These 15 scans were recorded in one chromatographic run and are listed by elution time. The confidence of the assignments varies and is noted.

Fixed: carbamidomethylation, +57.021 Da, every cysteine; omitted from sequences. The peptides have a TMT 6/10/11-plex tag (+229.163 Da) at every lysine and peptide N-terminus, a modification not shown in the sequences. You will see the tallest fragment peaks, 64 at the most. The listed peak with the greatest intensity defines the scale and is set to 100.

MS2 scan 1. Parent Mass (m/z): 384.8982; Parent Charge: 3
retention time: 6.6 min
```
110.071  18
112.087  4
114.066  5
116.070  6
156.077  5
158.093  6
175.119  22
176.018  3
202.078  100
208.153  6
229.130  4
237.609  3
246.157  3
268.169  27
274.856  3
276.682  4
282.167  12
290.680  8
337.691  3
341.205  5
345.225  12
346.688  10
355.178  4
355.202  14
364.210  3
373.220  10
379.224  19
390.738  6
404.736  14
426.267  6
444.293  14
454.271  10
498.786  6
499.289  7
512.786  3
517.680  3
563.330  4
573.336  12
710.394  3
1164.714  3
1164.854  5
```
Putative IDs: {"RGHEVVAR": "98%"}
Calculated monoisotopic mass: 1151.6726 Da; Share of listed intensity explained: 47%; Bond coverage: 6 of 7
Fragment annotation: 175.119 y1 | 246.157 y2 | 345.225 y3 | 444.293 y4 | 573.336 y5 | 710.394 y6 | 290.680 b3++ | 355.202 b4++ | 404.736 b5++ | 454.271 b6++ | 158.093 y1-NH3 | 229.130 y2-NH3 | 426.267 b2-NH3 | 563.330 b3-NH3 | 282.167 b3-NH3++ | 346.688 b4-NH3++ | 379.224 precursor-NH3+++ | 110.071 imm(H) | 112.087 imm(R-NH3)

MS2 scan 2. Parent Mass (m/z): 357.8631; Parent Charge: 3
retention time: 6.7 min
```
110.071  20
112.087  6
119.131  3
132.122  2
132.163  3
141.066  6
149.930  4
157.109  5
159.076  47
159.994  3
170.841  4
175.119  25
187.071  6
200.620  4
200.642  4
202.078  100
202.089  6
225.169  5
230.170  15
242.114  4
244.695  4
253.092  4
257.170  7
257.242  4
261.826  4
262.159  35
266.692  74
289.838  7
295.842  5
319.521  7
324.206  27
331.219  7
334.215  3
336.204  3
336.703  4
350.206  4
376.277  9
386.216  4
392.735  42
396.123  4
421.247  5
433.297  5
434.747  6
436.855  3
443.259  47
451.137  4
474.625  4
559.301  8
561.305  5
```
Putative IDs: unidentified

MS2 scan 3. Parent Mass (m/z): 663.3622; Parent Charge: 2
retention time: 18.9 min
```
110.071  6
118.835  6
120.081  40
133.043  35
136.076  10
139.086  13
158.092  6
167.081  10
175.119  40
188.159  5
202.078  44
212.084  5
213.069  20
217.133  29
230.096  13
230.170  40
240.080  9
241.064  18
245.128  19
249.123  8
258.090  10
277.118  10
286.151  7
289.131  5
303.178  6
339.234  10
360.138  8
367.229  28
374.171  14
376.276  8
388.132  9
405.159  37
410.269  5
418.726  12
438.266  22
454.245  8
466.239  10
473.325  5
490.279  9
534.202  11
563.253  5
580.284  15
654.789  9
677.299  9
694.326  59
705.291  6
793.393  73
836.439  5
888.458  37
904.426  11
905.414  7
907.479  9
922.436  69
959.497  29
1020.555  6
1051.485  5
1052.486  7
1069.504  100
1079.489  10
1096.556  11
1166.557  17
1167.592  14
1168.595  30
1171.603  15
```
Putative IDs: {"HAPTAEALMR": "85%"}
Calculated monoisotopic mass: 1324.7124 Da; Share of listed intensity explained: 23%; Bond coverage: 5 of 9
Fragment annotation: 175.119 y1 | 490.279 y4 | 888.458 y8 | 959.497 y9 | 367.229 b1 | 438.266 b2 | 836.439 b6 | 418.726 b6++ | 907.479 b7 | 454.245 b7++ | 158.092 y1-NH3 | 289.131 y2-NH3 | 339.234 a1 | 410.269 a2 | 110.071 imm(H) | 230.170 tag ion

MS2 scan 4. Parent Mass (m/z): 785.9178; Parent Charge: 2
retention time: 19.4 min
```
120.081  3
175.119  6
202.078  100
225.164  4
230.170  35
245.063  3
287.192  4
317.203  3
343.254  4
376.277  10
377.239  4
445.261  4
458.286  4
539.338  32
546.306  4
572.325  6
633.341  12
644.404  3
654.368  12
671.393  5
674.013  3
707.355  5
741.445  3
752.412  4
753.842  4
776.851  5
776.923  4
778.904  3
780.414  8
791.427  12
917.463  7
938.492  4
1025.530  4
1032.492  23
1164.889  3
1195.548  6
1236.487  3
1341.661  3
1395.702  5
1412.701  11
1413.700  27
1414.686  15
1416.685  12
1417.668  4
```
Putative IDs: {"GSATSFHDYK": "99%"}
Calculated monoisotopic mass: 1569.8193 Da; Share of listed intensity explained: 43%; Bond coverage: 8 of 9
Fragment annotation: 376.277 y1 | 539.338 y2 | 654.368 y3 | 791.427 y4 | 938.492 y5 | 1025.530 y6 | 287.192 b1 | 445.261 b3 | 546.306 b4 | 633.341 b5 | 780.414 b6 | 917.463 b7 | 1032.492 b8 | 1195.548 b9 | 752.412 a6 | 776.923 precursor-H2O++ | 120.081 imm(F) | 230.170 tag ion

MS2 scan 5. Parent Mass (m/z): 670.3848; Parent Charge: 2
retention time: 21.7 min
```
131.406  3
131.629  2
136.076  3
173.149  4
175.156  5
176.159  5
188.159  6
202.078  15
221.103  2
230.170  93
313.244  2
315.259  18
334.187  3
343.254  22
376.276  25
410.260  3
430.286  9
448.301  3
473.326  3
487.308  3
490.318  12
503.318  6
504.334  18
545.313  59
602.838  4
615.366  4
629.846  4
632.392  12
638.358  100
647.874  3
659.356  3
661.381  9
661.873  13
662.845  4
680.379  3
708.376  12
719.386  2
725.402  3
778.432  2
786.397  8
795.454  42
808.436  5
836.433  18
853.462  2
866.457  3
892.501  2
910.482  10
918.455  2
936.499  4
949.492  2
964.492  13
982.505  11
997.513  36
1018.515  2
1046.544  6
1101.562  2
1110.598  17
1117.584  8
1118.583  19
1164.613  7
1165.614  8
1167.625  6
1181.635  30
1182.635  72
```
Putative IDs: {"LSDYQQK": "95%"}
Calculated monoisotopic mass: 1338.7549 Da; Share of listed intensity explained: 52%; Bond coverage: 6 of 6
Fragment annotation: 376.276 y1 | 504.334 y2 | 632.392 y3 | 795.454 y4 | 910.482 y5 | 997.513 y6 | 343.254 b1 | 430.286 b2 | 545.313 b3 | 708.376 b4 | 836.433 b5 | 964.492 b6 | 487.308 y2-NH3 | 615.366 y3-NH3 | 778.432 y4-NH3 | 315.259 a1 | 680.379 a4 | 808.436 a5 | 936.499 a6 | 661.381 precursor-H2O++ | 661.873 precursor-NH3++ | 136.076 imm(Y) | 230.170 tag ion

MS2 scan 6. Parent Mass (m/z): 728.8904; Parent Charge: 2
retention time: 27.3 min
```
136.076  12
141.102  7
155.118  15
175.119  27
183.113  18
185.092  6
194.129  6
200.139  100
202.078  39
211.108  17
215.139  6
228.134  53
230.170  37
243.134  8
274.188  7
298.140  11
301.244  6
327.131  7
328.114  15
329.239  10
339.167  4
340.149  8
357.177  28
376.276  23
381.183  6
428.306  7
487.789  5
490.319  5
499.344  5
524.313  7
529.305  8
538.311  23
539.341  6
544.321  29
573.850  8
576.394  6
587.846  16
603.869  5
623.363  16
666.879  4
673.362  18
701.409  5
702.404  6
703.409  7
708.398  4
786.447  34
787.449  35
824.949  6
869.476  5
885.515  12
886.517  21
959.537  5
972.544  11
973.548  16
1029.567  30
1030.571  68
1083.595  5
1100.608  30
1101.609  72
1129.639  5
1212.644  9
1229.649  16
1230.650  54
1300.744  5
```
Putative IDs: no confident match

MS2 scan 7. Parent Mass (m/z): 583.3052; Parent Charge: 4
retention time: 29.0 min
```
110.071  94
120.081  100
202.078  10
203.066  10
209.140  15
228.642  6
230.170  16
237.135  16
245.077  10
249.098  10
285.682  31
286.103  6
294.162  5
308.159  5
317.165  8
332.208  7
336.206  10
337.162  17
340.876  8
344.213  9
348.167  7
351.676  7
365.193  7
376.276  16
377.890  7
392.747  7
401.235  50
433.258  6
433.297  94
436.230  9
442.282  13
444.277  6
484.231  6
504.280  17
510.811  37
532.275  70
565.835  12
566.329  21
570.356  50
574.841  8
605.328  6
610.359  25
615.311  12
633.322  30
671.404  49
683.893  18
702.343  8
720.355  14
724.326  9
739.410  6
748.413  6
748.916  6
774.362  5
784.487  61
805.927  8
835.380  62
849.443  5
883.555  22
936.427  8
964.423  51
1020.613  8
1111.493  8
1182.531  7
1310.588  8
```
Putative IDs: no reliable match

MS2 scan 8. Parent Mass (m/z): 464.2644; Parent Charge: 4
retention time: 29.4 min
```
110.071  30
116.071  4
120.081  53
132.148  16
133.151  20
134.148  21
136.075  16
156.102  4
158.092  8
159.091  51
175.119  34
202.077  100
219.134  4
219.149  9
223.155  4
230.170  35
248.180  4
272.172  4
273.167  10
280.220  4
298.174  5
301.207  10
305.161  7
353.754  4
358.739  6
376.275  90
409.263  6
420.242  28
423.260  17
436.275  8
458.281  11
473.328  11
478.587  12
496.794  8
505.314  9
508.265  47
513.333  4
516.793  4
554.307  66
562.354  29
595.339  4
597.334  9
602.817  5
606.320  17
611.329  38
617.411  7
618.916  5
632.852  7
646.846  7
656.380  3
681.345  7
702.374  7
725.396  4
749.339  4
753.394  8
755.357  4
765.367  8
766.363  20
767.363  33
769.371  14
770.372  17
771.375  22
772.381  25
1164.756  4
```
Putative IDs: {"KEEFDNAWK": "95%"}
Calculated monoisotopic mass: 1853.0292 Da; Share of listed intensity explained: 38%; Bond coverage: 7 of 8
Fragment annotation: 376.275 y1 | 562.354 y2 | 358.739 b2++ | 423.260 b3++ | 496.794 b4++ | 554.307 b5++ | 611.329 b6++ | 646.846 b7++ | 273.167 y2-NH3++ | 602.817 b6-NH3++ | 120.081 imm(F) | 159.091 imm(W) | 230.170 tag ion

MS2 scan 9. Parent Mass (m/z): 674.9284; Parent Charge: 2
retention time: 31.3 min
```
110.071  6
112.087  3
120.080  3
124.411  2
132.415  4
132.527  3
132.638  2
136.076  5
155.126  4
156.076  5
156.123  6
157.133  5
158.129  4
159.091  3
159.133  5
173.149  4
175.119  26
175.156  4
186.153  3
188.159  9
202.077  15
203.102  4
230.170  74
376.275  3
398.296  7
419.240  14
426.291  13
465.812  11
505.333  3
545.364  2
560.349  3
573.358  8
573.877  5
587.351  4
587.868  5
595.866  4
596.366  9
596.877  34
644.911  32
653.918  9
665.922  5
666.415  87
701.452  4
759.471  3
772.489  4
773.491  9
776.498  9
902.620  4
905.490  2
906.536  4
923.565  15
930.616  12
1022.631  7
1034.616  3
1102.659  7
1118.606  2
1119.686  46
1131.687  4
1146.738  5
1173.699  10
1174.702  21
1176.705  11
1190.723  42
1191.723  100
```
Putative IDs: {"PVFKPFR": "70%"}
Fragment annotation: 175.119 y1 | 419.240 y3 | 776.498 y4 | 923.565 y5 | 1022.631 y6 | 426.291 b2 | 573.358 b3 | 930.616 b4 | 465.812 b4++ | 587.868 b6++ | 759.471 y4-NH3 | 906.536 y5-NH3 | 505.333 b5-H2O++ | 398.296 a2 | 545.364 a3 | 902.620 a4 | 665.922 precursor-H2O++ | 666.415 precursor-NH3++ | 701.452 int. VFKP | 112.087 imm(R-NH3) | 120.080 imm(F) | 230.170 tag ion

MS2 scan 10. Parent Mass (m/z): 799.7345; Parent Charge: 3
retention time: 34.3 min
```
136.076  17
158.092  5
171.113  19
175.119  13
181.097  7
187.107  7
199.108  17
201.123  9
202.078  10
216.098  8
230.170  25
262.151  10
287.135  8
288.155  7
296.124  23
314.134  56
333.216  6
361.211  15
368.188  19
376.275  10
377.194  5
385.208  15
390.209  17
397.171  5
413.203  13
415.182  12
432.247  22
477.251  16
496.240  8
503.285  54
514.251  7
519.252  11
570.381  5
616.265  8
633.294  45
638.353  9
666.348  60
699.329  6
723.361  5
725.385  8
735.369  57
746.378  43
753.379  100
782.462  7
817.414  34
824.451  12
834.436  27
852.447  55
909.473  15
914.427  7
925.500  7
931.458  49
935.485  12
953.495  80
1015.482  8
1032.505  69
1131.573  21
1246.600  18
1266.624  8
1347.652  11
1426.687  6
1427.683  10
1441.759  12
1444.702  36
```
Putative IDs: {"MAAYSVTPTDVTNAINEQSR": "99%"}
Calculated monoisotopic mass: 2396.1845 Da; Share of listed intensity explained: 91%; Bond coverage: 19 of 19
Fragment annotation: 175.119 y1 | 262.151 y2 | 390.209 y3 | 519.252 y4 | 633.294 y5 | 746.378 y6 | 817.414 y7 | 931.458 y8 | 1032.505 y9 | 1131.573 y10 | 1246.600 y11 | 1347.652 y12 | 1444.702 y13 | 361.211 b1 | 432.247 b2 | 503.285 b3 | 666.348 b4 | 753.379 b5 | 852.447 b6 | 953.495 b7 | 1266.624 b10 | 158.092 y1-NH3 | 616.265 y5-NH3 | 914.427 y8-NH3 | 1015.482 y9-NH3 | 1426.687 y13-H2O | 1427.683 y13-NH3 | 735.369 b5-H2O | 834.436 b6-H2O | 935.485 b7-H2O | 333.216 a1 | 638.353 a4 | 725.385 a5 | 824.451 a6 | 925.500 a7 | 171.113 int. TP-CO | 181.097 int. TP-H2O | 187.107 int. SV | 199.108 int. TP | 201.123 int. VT | 216.098 int. TN | 287.135 int. TNA | 288.155 int. SVT | 296.124 int. PTD-H2O | 314.134 int. PTD | 385.208 int. SVTP | 413.203 int. PTDV | 415.182 int. TPTD | 514.251 int. PTDVT | 136.076 imm(Y) | 230.170 tag ion

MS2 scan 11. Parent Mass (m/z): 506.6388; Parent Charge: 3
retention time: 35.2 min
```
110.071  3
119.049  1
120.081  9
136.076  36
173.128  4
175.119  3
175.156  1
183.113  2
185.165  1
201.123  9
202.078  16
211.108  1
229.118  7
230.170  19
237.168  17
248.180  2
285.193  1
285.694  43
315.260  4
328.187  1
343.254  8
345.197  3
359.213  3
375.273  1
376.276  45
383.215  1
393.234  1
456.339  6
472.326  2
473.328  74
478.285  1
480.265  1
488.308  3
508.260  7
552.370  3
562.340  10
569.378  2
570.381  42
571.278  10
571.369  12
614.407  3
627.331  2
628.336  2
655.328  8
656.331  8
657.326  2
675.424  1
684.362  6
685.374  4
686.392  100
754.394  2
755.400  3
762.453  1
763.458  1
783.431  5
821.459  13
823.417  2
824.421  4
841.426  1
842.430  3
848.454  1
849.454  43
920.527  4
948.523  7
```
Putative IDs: {"LLDDYVPPK": "95%"}
Calculated monoisotopic mass: 1516.8907 Da; Share of listed intensity explained: 76%; Bond coverage: 8 of 8
Fragment annotation: 376.276 y1 | 473.328 y2 | 237.168 y2++ | 570.381 y3 | 285.694 y3++ | 343.254 b1 | 456.339 b2 | 571.369 b3 | 686.392 b4 | 849.454 b5 | 948.523 b6 | 552.370 y3-H2O | 315.260 a1 | 821.459 a5 | 920.527 a6 | 201.123 int. LD-CO | 229.118 int. LD | 136.076 imm(Y) | 230.170 tag ion

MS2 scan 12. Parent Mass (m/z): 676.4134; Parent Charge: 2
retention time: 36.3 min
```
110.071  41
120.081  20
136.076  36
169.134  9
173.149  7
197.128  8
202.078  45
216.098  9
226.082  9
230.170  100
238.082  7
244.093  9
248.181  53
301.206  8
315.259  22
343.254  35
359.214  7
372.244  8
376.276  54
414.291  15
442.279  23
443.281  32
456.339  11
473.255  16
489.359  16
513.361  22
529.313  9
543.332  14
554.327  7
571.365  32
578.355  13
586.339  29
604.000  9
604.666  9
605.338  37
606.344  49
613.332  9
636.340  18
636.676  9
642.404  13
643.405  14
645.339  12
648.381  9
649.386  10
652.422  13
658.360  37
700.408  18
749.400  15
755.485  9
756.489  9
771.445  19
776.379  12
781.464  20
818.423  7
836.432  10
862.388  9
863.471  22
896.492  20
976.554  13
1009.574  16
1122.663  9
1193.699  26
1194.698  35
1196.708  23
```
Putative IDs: {"LIDEYIK": "95%"}
Calculated monoisotopic mass: 1350.8164 Da; Share of listed intensity explained: 34%; Bond coverage: 6 of 6
Fragment annotation: 376.276 y1 | 489.359 y2 | 652.422 y3 | 781.464 y4 | 896.492 y5 | 1009.574 y6 | 343.254 b1 | 456.339 b2 | 571.365 b3 | 700.408 b4 | 863.471 b5 | 976.554 b6 | 315.259 a1 | 136.076 imm(Y) | 230.170 tag ion

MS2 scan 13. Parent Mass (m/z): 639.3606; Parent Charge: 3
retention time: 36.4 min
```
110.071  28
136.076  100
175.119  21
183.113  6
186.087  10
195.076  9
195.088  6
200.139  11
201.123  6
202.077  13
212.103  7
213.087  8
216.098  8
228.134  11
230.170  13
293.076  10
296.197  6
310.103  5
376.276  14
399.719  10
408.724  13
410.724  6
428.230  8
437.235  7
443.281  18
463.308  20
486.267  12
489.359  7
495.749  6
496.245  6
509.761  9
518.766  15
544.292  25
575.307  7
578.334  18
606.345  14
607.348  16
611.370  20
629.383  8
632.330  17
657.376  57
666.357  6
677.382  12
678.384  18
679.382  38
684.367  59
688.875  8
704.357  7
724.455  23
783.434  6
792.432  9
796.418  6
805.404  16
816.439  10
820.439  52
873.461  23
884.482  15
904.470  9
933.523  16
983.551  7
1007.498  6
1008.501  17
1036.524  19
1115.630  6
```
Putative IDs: {"EANIYIVTVPTPVDR": "99%"}
Calculated monoisotopic mass: 1915.0618 Da; Share of listed intensity explained: 42%; Bond coverage: 9 of 14
Fragment annotation: 175.119 y1 | 486.267 y4 | 684.367 y6 | 783.434 y7 | 884.482 y8 | 983.551 y9 | 544.292 b3 | 657.376 b4 | 820.439 b5 | 933.523 b6 | 666.357 y6-H2O | 678.384 y12-NH3++ | 1115.630 b8-H2O | 629.383 a4 | 136.076 imm(Y) | 230.170 tag ion

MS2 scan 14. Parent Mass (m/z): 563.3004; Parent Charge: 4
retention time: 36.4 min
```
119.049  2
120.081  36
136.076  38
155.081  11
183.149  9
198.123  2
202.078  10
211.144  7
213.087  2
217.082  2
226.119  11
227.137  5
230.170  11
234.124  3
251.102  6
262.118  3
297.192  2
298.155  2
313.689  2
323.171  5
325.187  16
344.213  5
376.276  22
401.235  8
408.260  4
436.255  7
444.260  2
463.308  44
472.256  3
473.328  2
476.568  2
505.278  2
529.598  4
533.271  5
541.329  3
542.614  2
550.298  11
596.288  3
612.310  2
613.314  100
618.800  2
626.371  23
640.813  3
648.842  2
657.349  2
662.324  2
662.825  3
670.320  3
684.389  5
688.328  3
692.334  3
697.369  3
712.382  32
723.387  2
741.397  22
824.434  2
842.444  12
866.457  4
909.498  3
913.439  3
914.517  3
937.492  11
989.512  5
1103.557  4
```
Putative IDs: {"NGPDVPGAPLNFTDYSK": "99%"}
Calculated monoisotopic mass: 2249.1734 Da; Share of listed intensity explained: 87%; Bond coverage: 13 of 16
Fragment annotation: 376.276 y1 | 463.308 y2 | 626.371 y3 | 313.689 y3++ | 741.397 y4 | 842.444 y5 | 989.512 y6 | 1103.557 y7 | 657.349 y9++ | 344.213 b1 | 401.235 b2 | 613.314 b4 | 712.382 b5 | 866.457 b7 | 937.492 b8 | 723.387 y4-H2O | 824.434 y5-H2O | 648.842 y9-NH3++ | 596.288 b4-NH3 | 684.389 a5 | 909.498 a8 | 155.081 int. GP | 183.149 int. PL-CO | 211.144 int. PL | 213.087 int. PD | 217.082 int. TD | 226.119 int. PGA | 234.124 int. NF-CO | 251.102 int. YS | 262.118 int. NF | 323.171 int. PGAP | 325.187 int. PLN | 436.255 int. PGAPL | 472.256 int. PLNF | 550.298 int. PGAPLN | 688.328 int. PLNFTD | 120.081 imm(F) | 136.076 imm(Y) | 230.170 tag ion

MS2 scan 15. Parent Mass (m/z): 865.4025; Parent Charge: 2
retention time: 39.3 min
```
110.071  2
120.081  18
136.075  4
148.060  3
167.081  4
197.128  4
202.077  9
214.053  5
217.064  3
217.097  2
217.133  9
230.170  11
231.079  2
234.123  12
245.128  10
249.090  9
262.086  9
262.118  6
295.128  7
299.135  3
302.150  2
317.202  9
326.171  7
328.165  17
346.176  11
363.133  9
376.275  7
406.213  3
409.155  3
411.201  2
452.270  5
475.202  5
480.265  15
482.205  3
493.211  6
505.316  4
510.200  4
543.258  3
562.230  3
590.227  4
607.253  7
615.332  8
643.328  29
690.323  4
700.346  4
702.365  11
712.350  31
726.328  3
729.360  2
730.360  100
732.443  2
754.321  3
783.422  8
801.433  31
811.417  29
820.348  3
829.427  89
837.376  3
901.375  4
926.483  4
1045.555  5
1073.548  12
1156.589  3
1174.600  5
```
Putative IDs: {"SYYSVPFTM[+15.9949]NFE": "99%"}
Calculated monoisotopic mass: 1728.7908 Da; Share of listed intensity explained: 85%; Bond coverage: 10 of 11
Fragment annotation: 148.060 y1 | 295.128 y2 | 901.375 y7 | 317.202 b1 | 480.265 b2 | 643.328 b3 | 730.360 b4 | 829.427 b5 | 926.483 b6 | 1073.548 b7 | 1174.600 b8 | 837.376 y7-CH4SO | 712.350 b4-H2O | 811.417 b5-H2O | 1156.589 b8-H2O | 452.270 a2 | 615.332 a3 | 702.365 a4 | 801.433 a5 | 1045.555 a7 | 197.128 int. VP | 217.133 int. PF-CO | 231.079 int. TM[+15.9949]-H2O | 234.123 int. NF-CO | 245.128 int. PF | 249.090 int. TM[+15.9949] | 262.086 int. M[+15.9949]N | 262.118 int. NF | 328.165 int. PFT-H2O | 346.176 int. PFT | 363.133 int. TM[+15.9949]N | 409.155 int. M[+15.9949]NF | 493.211 int. PFTM[+15.9949] | 510.200 int. FTM[+15.9949]N | 607.253 int. PFTM[+15.9949]N | 754.321 int. PFTM[+15.9949]NF | 120.081 imm(F) | 136.075 imm(Y) | 230.170 tag ion

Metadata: Taxon: Chryseobacterium sp. P567. A doxycycline-degrading bacterium, Chryseobacterium sp. WX1, was studied to understand the molecular basis of doxycycline degradation. Cells were grown in triplicate in degradation medium with or without doxycycline (50 mg/L) for 24 h, and proteomes were compared by TMT-labelled quantitative proteomics, with the pooled TMT sample fractionated into 14 runs. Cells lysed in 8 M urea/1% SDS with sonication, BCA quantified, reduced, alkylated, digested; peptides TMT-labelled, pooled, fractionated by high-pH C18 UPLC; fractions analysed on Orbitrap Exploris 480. The sample: strain: WX1; material: cells; time: 24 h; medium: doxycycline degradation medium. Digestion enzyme: trypsin. Instrument: Orbitrap Exploris 480 (fragmentation by HCD).